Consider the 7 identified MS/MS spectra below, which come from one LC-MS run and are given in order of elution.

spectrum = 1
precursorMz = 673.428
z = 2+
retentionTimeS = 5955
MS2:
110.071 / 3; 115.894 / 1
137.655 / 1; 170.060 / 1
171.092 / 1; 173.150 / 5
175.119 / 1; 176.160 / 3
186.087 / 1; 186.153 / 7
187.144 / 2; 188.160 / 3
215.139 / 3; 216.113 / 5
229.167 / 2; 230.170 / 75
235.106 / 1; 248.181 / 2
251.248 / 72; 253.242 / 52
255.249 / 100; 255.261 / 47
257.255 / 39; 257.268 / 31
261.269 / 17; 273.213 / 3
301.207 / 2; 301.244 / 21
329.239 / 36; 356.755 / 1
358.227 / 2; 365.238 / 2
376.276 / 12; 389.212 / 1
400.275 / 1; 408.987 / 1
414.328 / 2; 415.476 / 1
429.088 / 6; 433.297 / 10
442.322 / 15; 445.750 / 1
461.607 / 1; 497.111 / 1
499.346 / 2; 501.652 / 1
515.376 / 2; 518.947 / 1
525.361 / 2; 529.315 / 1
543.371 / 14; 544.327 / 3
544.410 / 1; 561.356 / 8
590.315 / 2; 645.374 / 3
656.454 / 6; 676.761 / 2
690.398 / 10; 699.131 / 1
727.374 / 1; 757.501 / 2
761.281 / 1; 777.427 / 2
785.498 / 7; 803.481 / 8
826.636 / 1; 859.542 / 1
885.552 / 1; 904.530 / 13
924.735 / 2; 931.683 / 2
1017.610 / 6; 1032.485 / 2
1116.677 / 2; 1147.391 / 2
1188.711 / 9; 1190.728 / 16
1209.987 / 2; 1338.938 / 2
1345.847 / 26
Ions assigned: 376.276 y1 +K[TMT6plex]; 433.297 y2 +G; 561.356 y3 +Q; 690.398 y4 +E; 803.481 y5 +L; 904.530 y6 +T; 1017.610 y7 +I; 329.239 b1 +[TMT6plex]-V; 442.322 b2 +I; 543.371 b3 +T; 656.454 b4 +L; 785.498 b5 +E; 544.327 y3-NH3; 525.361 b3-H2O; 301.244 a1; 414.328 a2; 515.376 a3; 757.501 a5; 1345.847 precursor; 230.170 tag ion
Best candidate: [TMT6plex]-VITLEQGK[TMT6plex] (near certain)
PTMs: a TMT 6/10/11-plex tag on the N-terminus and a TMT 6/10/11-plex tag on K8; Calculated mass: 1344.8382 Da; Residues whose order the peaks leave open: none

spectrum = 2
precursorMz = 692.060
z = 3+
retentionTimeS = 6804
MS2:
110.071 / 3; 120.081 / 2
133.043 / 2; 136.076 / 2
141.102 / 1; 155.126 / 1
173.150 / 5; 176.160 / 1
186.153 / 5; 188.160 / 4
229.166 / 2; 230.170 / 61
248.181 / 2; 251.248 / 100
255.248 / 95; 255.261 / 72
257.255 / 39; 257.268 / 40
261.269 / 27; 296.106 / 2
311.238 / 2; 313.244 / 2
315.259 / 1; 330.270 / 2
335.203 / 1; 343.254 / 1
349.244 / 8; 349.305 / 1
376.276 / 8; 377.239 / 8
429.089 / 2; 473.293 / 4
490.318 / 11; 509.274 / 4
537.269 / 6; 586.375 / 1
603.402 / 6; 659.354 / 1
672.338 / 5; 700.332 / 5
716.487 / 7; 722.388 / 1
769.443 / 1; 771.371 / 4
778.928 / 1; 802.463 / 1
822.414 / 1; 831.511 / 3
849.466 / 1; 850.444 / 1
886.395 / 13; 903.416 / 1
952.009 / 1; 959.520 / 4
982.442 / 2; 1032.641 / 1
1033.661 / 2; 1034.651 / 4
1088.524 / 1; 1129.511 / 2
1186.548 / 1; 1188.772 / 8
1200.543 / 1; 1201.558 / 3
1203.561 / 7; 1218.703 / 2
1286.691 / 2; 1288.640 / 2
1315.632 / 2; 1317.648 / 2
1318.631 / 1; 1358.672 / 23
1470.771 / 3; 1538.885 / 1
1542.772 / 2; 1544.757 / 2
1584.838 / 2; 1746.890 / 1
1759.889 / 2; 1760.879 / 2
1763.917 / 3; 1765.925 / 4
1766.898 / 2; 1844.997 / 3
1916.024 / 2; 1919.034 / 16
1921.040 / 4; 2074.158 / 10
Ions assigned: 376.276 y1 +K[TMT6plex]; 490.318 y2 +N; 603.402 y3 +I; 716.487 y4 +L; 831.511 y5 +D; 1188.772 y6 +K[TMT6plex]; 769.443 y9²⁺ +YAD; 849.466 y10²⁺ +C[Carbamidomethyl]; 377.239 b1 +[TMT6plex]-F; 537.269 b2 +C[Carbamidomethyl]; 700.332 b3 +Y; 771.371 b4 +A; 886.395 b5 +D; 1358.672 b7 +K[TMT6plex]D; 1584.838 b9 +LI; 473.293 y2-NH3; 586.375 y3-NH3; 349.244 a1; 509.274 a2; 672.338 a3; 2074.158 precursor; 120.081 imm. F; 133.043 imm. C(cam); 136.076 imm. Y; 230.170 tag ion
Best candidate: [TMT6plex]-FC[Carbamidomethyl]YADK[TMT6plex]DLINK[TMT6plex] (near certain)
PTMs: a TMT 6/10/11-plex tag on the N-terminus, carbamidomethylation on C2, a TMT 6/10/11-plex tag on K6 and a TMT 6/10/11-plex tag on K11; Calculated mass: 2073.1537 Da; Residues whose order the peaks leave open: none

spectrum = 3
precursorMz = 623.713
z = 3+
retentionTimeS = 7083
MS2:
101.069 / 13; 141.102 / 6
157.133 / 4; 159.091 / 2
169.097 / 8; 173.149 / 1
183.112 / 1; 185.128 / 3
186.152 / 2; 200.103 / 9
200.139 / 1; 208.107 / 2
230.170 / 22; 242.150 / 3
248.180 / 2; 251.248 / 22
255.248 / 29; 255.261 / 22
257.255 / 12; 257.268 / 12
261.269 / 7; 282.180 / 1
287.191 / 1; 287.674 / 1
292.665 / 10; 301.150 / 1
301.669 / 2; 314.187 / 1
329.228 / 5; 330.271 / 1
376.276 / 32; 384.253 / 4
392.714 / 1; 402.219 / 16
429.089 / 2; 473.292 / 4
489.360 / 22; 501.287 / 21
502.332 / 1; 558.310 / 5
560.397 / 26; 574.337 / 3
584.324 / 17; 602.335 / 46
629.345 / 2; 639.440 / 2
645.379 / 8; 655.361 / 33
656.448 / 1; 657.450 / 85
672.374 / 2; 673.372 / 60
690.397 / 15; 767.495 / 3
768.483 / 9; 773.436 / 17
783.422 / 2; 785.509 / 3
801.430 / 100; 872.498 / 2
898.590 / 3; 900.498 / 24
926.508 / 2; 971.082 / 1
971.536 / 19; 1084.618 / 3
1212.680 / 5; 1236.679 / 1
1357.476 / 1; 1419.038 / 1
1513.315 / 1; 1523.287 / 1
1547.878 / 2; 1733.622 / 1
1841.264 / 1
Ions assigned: 376.276 y1 +K[TMT6plex]; 489.360 y2 +L; 560.397 y3 +A; 657.450 y4 +P; 329.228 y4²⁺; 785.509 y5 +Q; 898.590 y6 +L; 287.191 b1 +[TMT6plex]-G; 402.219 b2 +D; 501.287 b3 +V; 602.335 b4 +T; 673.372 b5 +A; 801.430 b6 +Q; 900.498 b7 +V; 971.536 b8 +A; 1084.618 b9 +L; 1212.680 b10 +Q; 639.440 y4-H2O; 768.483 y5-NH3; 584.324 b4-H2O; 655.361 b5-H2O; 783.422 b6-H2O; 473.292 a3; 574.337 a4; 645.379 a5; 773.436 a6; 872.498 a7; 141.102 int(PA-CO); 157.133 int(AL-CO); 169.097 int(PA); 185.128 int(AL); 200.103 int(AQ); 242.150 int(LQ); 282.180 int(PAL); 301.150 int(TAQ); 101.069 imm. Q; 230.170 tag ion
Best candidate: [TMT6plex]-GDVTAQVALQPALK[TMT6plex] (near certain)
PTMs: a TMT 6/10/11-plex tag on the N-terminus and a TMT 6/10/11-plex tag on K14; Calculated mass: 1868.1137 Da; Residues whose order the peaks leave open: none

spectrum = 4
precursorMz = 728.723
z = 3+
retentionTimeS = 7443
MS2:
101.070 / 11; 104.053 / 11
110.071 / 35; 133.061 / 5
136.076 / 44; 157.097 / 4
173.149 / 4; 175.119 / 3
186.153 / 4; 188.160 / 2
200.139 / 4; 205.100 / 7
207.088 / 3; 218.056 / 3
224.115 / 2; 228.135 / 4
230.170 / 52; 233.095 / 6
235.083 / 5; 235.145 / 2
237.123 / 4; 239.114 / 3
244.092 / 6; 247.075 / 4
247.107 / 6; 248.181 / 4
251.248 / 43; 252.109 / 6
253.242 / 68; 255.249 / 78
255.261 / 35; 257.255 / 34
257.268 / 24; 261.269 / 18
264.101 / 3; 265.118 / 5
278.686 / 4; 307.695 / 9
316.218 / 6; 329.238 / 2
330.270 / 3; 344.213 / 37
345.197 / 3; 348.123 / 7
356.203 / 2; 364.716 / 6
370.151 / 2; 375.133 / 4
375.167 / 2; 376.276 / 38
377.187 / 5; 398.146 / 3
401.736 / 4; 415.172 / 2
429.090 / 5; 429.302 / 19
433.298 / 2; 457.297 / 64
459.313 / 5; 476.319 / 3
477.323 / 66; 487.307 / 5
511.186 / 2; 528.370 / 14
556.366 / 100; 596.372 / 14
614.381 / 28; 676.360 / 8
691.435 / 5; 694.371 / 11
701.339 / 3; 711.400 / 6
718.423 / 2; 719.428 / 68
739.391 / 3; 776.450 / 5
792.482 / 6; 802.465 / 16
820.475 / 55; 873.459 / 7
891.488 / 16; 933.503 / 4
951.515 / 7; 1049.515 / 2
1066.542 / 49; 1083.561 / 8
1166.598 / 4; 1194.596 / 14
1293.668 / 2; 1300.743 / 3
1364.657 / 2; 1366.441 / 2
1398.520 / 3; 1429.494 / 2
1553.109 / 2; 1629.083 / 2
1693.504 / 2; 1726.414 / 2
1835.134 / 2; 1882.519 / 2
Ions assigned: 376.276 y1 +K[TMT6plex]; 477.323 y2 +T; 614.381 y3 +H; 307.695 y3²⁺; 364.716 y4²⁺ +N; 891.488 y5 +Y; 344.213 b1 +[TMT6plex]-N; 457.297 b2 +L; 556.366 b3 +V; 719.428 b4 +Y; 820.475 b5 +T; 951.515 b6 +M; 1066.542 b7 +D; 1194.596 b8 +Q; 1293.668 b9 +V; 459.313 y2-H2O; 596.372 y3-H2O; 711.400 y4-NH3; 356.203 y4-NH3²⁺; 802.465 b5-H2O; 933.503 b6-H2O; 1049.515 b7-NH3; 316.218 a1; 429.302 a2; 528.370 a3; 691.435 a4; 792.482 a5; 200.139 int(QV-CO); 205.100 int(TM-CO); 224.115 int(NH-CO); 228.135 int(QV); 233.095 int(TM); 237.123 int(YT-CO); 239.114 int(HT); 244.092 int(DQ); 247.075 int(MD); 247.107 int(YT-H2O); 252.109 int(NH); 265.118 int(YT); 348.123 int(TMD); 375.133 int(MDQ); 415.172 int(YNH); 511.186 int(YTMD); 101.070 imm. Q; 104.053 imm. M; 110.071 imm. H; 136.076 imm. Y; 230.170 tag ion
Best candidate: [TMT6plex]-NLVYTMDQVYNHTK[TMT6plex] (near certain)
PTMs: a TMT 6/10/11-plex tag on the N-terminus and a TMT 6/10/11-plex tag on K14; Calculated mass: 2183.1451 Da; Residues whose order the peaks leave open: none

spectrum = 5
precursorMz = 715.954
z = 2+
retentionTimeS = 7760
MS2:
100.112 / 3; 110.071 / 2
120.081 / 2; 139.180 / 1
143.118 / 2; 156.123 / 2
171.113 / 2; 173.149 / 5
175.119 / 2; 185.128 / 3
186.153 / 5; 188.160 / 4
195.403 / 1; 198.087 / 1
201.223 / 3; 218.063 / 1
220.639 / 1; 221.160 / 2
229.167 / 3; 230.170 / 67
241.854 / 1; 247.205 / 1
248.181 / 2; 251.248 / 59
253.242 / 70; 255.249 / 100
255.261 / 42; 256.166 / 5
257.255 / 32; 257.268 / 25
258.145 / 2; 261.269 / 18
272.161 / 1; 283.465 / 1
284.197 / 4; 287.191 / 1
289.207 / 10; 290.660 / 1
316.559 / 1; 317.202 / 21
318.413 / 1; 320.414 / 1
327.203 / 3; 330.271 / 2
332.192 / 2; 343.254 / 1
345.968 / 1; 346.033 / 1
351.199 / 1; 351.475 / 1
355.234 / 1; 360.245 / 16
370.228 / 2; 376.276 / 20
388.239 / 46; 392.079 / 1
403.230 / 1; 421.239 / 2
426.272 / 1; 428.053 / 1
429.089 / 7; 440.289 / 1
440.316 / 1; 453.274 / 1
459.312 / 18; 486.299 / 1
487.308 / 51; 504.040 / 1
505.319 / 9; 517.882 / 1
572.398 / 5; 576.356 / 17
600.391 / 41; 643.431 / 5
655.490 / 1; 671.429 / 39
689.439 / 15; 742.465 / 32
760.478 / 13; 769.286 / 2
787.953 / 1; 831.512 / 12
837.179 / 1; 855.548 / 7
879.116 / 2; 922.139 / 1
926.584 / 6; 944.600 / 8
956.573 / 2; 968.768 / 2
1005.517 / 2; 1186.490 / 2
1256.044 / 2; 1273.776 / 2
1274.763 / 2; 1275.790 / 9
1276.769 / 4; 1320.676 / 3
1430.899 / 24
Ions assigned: 376.276 y1 +K[TMT6plex]; 505.319 y2 +E; 576.356 y3 +A; 689.439 y4 +L; 760.478 y5 +A; 831.512 y6 +A; 944.600 y7 +L; 317.202 b1 +[TMT6plex]-S; 388.239 b2 +A; 487.308 b3 +V; 600.391 b4 +L; 671.429 b5 +A; 742.465 b6 +A; 855.548 b7 +L; 926.584 b8 +A; 370.228 b2-H2O; 289.207 a1; 360.245 a2; 459.312 a3; 572.398 a4; 643.431 a5; 1430.899 precursor; 256.166 int(LAA); 284.197 int(AVL); 327.203 int(AALA); 355.234 int(AVLA); 230.170 tag ion
Best candidate: [TMT6plex]-SAVLAALAEK[TMT6plex] (near certain)
PTMs: a TMT 6/10/11-plex tag on the N-terminus and a TMT 6/10/11-plex tag on K10; Calculated mass: 1429.8910 Da; Residues whose order the peaks leave open: none

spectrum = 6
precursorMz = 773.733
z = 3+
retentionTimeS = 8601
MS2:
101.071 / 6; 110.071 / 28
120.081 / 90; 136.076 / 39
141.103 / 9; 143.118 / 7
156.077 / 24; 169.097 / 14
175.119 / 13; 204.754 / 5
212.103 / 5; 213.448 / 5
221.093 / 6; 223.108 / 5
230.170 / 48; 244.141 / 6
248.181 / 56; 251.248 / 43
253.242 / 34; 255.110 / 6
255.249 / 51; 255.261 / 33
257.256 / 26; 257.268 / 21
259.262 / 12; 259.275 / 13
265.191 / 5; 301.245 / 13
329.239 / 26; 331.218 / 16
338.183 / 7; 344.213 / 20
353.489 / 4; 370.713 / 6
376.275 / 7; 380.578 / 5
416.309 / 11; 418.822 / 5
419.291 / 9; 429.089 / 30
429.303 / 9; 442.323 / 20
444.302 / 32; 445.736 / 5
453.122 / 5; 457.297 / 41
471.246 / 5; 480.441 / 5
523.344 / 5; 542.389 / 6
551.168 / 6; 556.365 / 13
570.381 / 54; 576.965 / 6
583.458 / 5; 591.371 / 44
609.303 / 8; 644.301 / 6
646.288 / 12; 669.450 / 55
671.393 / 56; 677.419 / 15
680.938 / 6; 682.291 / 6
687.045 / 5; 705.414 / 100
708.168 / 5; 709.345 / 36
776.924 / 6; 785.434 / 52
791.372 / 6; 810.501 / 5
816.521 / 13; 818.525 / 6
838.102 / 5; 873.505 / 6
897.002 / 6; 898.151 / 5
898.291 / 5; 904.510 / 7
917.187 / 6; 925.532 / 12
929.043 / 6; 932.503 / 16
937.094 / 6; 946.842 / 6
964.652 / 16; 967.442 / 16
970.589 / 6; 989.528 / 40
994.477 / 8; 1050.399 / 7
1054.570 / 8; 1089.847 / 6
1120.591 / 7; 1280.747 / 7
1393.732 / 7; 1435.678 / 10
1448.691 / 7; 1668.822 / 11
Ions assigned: 175.119 y1 +R; 609.303 y5; 967.442 y9; 344.213 b1 +[TMT6plex]-N; 457.297 b2 +I; 570.381 b3 +I; 669.450 b4 +V; 816.521 b5 +F; 244.141 y2-H2O; 791.372 y7-H2O; 429.303 a2; 542.389 a3; 101.071 imm. Q; 120.081 imm. F; 136.076 imm. Y; 230.170 tag ion
Best candidate: [TMT6plex]-NIIVFYGSQTGTAEEFASR (very likely)
PTMs: a TMT 6/10/11-plex tag on the N-terminus; Calculated mass: 2318.1746 Da; Residues whose order the peaks leave open: Y6-T10, G11-E14, E15-S18

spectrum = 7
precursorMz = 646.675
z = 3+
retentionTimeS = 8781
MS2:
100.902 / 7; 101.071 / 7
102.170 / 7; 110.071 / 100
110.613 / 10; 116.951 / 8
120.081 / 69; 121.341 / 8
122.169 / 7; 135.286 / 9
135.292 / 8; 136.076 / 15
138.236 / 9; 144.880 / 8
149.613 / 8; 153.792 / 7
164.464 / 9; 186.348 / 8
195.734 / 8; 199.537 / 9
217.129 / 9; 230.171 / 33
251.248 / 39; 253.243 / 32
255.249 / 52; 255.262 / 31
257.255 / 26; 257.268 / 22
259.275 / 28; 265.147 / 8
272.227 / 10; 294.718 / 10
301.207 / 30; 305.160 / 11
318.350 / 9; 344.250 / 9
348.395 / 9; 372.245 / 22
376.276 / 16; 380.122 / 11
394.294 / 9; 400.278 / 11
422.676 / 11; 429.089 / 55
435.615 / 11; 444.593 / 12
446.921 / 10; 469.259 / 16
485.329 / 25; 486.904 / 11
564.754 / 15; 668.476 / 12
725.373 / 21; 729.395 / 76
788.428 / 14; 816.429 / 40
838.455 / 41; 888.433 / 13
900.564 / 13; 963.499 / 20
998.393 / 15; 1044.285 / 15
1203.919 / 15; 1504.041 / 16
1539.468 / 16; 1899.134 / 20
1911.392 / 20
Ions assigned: 469.259 y3 +FFR; 725.373 y5 +QQ; 838.455 y6 +L; 301.207 b1 +[TMT6plex]-A; 372.245 b2 +A; 485.329 b3 +L; 729.395 b5 +ED; 816.429 b6 +S; 963.499 b7 +F; 305.160 y2-NH3; 344.250 a2; 101.071 imm. Q; 110.071 imm. H; 120.081 imm. F; 230.171 tag ion
Best candidate: [TMT6plex]-AALEDSFHLQQFFR (near certain)
PTMs: a TMT 6/10/11-plex tag on the N-terminus; Calculated mass: 1936.9998 Da; Residues whose order the peaks leave open: E4-D5, F12-R14

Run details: The sample derives from Cyprinodon variegatus. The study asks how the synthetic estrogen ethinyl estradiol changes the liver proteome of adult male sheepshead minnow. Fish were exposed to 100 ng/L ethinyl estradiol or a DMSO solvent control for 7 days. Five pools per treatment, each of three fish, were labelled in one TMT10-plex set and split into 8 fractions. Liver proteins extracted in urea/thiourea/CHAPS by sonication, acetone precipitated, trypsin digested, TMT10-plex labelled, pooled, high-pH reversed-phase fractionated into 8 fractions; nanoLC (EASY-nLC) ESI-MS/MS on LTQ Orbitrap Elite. Protease used: trypsin. Recorded on LTQ Orbitrap Elite.